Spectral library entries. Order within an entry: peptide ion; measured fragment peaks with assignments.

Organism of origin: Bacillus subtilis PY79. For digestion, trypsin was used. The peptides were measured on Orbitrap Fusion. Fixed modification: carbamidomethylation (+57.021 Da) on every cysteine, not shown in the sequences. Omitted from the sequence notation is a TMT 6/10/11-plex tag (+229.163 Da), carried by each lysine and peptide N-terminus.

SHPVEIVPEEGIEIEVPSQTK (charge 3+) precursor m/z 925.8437
110.0711 6 (imm. H)
120.0810 3
136.0759 6
175.1192 5
176.1598 5
178.2332 6
188.1598 3
197.1287 4 (int. PV)
199.1081 4 (int. PE-CO)
215.1396 3 (int. EI-CO)
227.1030 10 (int. PE)
230.1705 31 (intact tag)
243.1344 5 (int. EI)
248.1814 4
259.2676 100
273.2129 2
317.2030 4 (b1)
326.1716 4 (int. PVE)
345.1979 8
356.1460 9 (int. PEE)
376.2765 20 (y1)
413.1676 15 (int. PEEG)
426.2675 5 (a2)
446.2459 3
451.2301 3
454.2623 24 (b2)
477.3245 13 (y2)
498.2571 8
526.2522 4 (int. PEEGI)
605.3832 5 (y3)
622.3912 14 (a4)
650.3839 12 (b4)
652.4233 3
655.2947 5 (int. PEEGIE)
692.4147 10 (y4)
736.3740 7
746.3547 5
751.4304 5 (a5)
771.4585 3 (y5-H2O)
779.4265 57 (b5)
789.4682 67 (y5)
805.4787 2
860.3934 3
862.4138 3
864.5150 9 (a6)
883.4407 4
888.5369 9 (y6)
892.5109 51 (b6)
917.9327 3
963.5869 5 (a7)
973.4788 3
991.5784 50 (b7)
1017.5782 6 (y7)
1046.5066 3
1117.4960 7
1131.6675 2
1175.5490 3
1201.5880 5
1404.7494 6
1425.7950 2
1508.6702 2
1549.7744 5
1808.9690 5
1852.0233 18
Certainty: very high, 99%

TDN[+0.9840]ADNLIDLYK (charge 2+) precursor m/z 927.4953
101.0712 1
102.0555 2
110.0713 9
115.0869 1
120.0811 4
136.0760 10 (imm. Y)
150.0972 1
150.1179 2
150.1272 1
175.1193 4
176.1600 5
178.2310 4
188.1600 4
197.1291 1
201.0876 1
212.1035 3
213.0875 1
214.1192 1
227.1032 2
228.1350 1
230.1707 31 (intact tag)
240.0985 1
243.1343 1
244.0933 2
248.1814 3
258.1091 3
259.2675 100
287.1926 1
303.2241 1 (a1)
315.2650 2
331.2184 3 (b1)
338.1831 2
343.1623 2 (int. DNL)
345.1981 2
376.2766 21 (y1)
400.1835 3
446.2459 13 (b2)
464.2566 9
475.3443 1
489.2876 2
513.2705 1
523.3459 2
539.3405 6 (y2)
543.2620 1 (b3-H2O)
561.2732 27 (b3)
632.3121 2 (b4)
652.4247 12 (y3)
718.4018 1
723.4243 2
747.3374 8 (b5)
767.4509 4 (y4)
771.4447 1
787.4387 3
861.3817 8 (b6)
880.5383 2 (y5)
946.4708 3 (a7)
974.4640 5 (b7)
979.5401 2
993.6226 2 (y6)
1087.5485 2 (b8)
1107.6638 3 (y7)
1142.5840 1
1202.5729 7 (b9)
1293.7256 5 (y9)
Certainty: very high, 99%

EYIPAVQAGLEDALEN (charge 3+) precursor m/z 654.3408
101.0711 7 (imm. Q)
102.0552 14 (imm. E)
110.0714 12
120.0810 31
133.0610 20 (y1)
136.0759 28 (imm. Y)
143.1181 7
169.0975 7
175.1192 13
176.1600 5
183.1495 15
199.0717 6
211.1446 9
213.0874 6
215.1393 6
227.0667 17
227.1030 6
229.1189 5
230.1706 39 (intact tag)
243.1345 11
244.0932 18 (y2-H2O)
245.0772 7 (y2-NH3)
248.1813 5
258.1092 6
259.2651 100
292.1296 9
298.1404 7
300.1562 6 (int. GLE)
311.1357 9
313.1879 10
359.2134 10 (b1)
366.7108 5
376.2765 95
382.2092 23
385.2570 8
399.1987 9
410.2049 9
435.2359 6
455.2617 7
475.3449 10
489.3608 24
505.3189 8
522.2773 39 (b2)
539.2470 16
548.3253 9
602.4459 8
607.3674 15 (a3)
635.3617 93 (b3)
645.3774 7
663.3892 20
730.5038 6
732.4136 8 (b4)
737.3113 9
749.4098 6
775.4567 6 (a5)
776.4733 12
803.4515 82 (b5)
859.5461 7
902.5197 58 (b6)
1027.5061 5
1028.5051 12
1030.5775 13 (b7)
1101.6195 11 (b8)
1158.6348 6 (b9)
Certainty: very high, 99%

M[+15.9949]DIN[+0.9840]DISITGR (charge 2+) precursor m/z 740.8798
110.0716 6
120.0811 3
136.0761 5
150.1096 2
150.1237 2
158.0928 5 (y1-NH3)
175.1194 10 (y1)
176.1601 4
187.1447 4
188.1602 4
201.1240 3
215.1145 3 (y2-NH3)
215.1397 2
230.1709 27 (intact tag)
232.1412 3 (y2)
248.1816 2
259.2669 100
273.2134 2
285.2134 2
313.2083 3
316.1627 5 (y3-NH3)
333.1891 3 (y3)
345.1981 4
356.2509 2
374.2251 8
376.2770 8
428.2356 23 (b2-CH4SO)
463.3094 6
473.3302 3
492.2341 2 (b2)
513.3239 2
533.3062 4 (y5)
541.3207 6 (b3-CH4SO)
559.3308 3
578.3368 3
601.3351 4
621.3102 3
628.3796 2 (y6-H2O)
646.3906 33 (y6)
656.3478 15 (b4-CH4SO)
707.3660 2
708.8825 29 (precursor-CH4SO²⁺)
735.3542 4
743.4030 2 (y7-H2O)
761.4174 32 (y7)
771.3744 24 (b5-CH4SO)
787.3970 2
830.4385 3
835.3737 4 (b5)
858.4348 2 (y8-H2O)
859.4192 3 (y8-NH3)
876.4449 14 (y8)
884.4592 3 (b6-CH4SO)
900.4794 2
944.4725 4
953.4808 8
971.4948 8 (b7-CH4SO)
989.5286 16 (y9)
1104.5538 6 (y10)
1187.5911 3
1241.6061 6
1258.6246 19
1323.6589 6
1344.7361 3
Certainty: very high, 99%